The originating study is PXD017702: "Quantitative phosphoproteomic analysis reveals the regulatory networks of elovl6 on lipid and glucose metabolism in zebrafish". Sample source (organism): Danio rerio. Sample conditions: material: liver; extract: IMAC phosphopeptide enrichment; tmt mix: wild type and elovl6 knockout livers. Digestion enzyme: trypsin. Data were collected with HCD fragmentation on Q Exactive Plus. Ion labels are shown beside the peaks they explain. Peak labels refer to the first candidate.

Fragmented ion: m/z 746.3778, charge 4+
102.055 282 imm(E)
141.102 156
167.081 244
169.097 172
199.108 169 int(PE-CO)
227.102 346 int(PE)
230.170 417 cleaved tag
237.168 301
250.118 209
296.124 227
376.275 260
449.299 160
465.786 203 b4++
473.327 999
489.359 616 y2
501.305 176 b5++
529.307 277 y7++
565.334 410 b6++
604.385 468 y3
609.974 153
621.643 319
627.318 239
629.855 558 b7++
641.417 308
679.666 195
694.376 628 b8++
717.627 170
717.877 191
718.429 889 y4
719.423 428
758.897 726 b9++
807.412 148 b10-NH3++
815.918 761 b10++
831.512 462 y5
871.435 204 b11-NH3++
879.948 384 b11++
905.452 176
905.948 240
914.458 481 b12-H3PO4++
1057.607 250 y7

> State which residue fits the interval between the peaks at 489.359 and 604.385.
Gap: 115.026 | Match: aspartate (D) | Residue mass: 115.027

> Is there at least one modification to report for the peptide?
Yes. Present: a TMT 6/10/11-plex tag on the N-terminus, a TMT 6/10/11-plex tag on K2, phosphorylation on S12 and a TMT 6/10/11-plex tag on K18.

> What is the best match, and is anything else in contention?
* (+229.16)-DK(+229.16)VEAQEEENQS(+79.97)PELNDK(+229.16)L | almost certain

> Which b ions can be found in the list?
b4, b5, b6, b7, b8, b9, b10 and b11.

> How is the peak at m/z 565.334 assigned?
That's b6++ at m/z 565.334, in other words the first 6 residues (DKVEAQ), charge 2+.